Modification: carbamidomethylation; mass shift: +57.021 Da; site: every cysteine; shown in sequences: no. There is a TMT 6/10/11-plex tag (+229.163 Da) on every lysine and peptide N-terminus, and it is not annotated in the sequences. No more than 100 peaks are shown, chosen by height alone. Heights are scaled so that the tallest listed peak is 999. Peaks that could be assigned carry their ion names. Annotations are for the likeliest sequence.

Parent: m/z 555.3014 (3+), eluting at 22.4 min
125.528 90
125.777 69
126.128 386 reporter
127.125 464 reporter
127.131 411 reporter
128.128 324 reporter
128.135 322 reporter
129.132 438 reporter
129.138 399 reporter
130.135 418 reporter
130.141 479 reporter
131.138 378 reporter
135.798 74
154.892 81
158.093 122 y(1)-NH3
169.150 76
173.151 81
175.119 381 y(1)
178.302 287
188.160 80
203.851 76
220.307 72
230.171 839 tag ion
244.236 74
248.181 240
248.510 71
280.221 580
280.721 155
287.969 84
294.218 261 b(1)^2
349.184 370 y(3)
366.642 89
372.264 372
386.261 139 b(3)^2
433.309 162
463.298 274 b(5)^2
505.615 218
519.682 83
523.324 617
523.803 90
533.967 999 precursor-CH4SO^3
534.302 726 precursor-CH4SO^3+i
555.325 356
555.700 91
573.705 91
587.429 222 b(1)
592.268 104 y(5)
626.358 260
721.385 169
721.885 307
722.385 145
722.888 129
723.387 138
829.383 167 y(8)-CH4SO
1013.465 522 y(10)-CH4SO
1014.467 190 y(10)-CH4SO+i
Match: KPSPGM(ox)QDSSR
Reliability: confident
Precursor error: +3.5 ppm | Share of listed intensity explained: 63% | Species: Mus musculus | Order not shown by the fragments: P2-S3, P4-G5, Q7-D8

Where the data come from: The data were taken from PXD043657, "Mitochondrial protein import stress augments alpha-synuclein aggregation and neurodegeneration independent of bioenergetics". The sample was prepared from Mus musculus. Sample details: material: spinal cord, Triton X-100 insoluble fraction; extract: 0.5% Triton X-100 insoluble fraction. Proteolysis: trypsin. Run on Orbitrap Fusion Lumos.